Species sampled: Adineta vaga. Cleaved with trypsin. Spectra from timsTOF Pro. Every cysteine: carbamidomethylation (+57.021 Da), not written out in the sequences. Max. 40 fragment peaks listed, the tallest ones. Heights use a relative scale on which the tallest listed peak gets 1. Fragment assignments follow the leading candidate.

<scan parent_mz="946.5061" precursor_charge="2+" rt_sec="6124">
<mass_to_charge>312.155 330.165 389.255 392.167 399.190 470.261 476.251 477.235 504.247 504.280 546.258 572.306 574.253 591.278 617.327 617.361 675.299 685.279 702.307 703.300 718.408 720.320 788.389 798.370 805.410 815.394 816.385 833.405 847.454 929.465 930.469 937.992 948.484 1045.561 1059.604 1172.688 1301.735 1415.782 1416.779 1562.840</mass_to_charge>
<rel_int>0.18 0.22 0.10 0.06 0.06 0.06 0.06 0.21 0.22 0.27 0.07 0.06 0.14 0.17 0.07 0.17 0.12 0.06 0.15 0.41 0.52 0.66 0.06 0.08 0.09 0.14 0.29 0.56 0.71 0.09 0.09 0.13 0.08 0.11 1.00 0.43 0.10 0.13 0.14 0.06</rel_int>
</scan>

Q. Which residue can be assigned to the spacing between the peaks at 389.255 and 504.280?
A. Observed 115.025, residue mass 115.027, matched to aspartate (D).

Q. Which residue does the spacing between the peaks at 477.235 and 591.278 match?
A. Spacing 114.043 -> asparagine (N), residue mass 114.043.

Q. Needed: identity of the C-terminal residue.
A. Residue: arginine (R).

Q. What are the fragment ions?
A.
389.255 → y3 +TIR
504.280 → y4 +D
617.361 → y5 +L
718.408 → y6 +T
847.454 → y7 +E
1059.604 → y9 +IV
1172.688 → y10 +I
1301.735 → y11 +E
1415.782 → y12 +N
1562.840 → y13 +F
330.165 → b3 +DTL
477.235 → b4 +F
591.278 → b5 +N
720.320 → b6 +E
833.405 → b7 +I
1045.561 → b9 +IV
312.155 → b3-H2O
574.253 → b5-NH3
702.307 → b6-H2O
703.300 → b6-NH3
815.394 → b7-H2O
816.385 → b7-NH3
929.465 → b8-NH3
805.410 → a7
937.992 → prec-NH3++
470.261 → int(NEII)
476.251 → int(TLFN)
504.247 → int(LFNE)
930.469 → b8-NH3 isotope
1416.779 → y12 isotope

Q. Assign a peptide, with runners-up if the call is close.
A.
- DTLFNEIIVETLDTIR (confidence 99%)

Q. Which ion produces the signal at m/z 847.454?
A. m/z 847.454 = y7; the last 7 residues (ETLDTIR), charge 1+.

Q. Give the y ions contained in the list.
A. y3, y4, y5, y6, y7, y9, y10, y11, y12 and y13.

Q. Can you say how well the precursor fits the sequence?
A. Against the calculated m/z of 946.5042, the error is +2.0 ppm.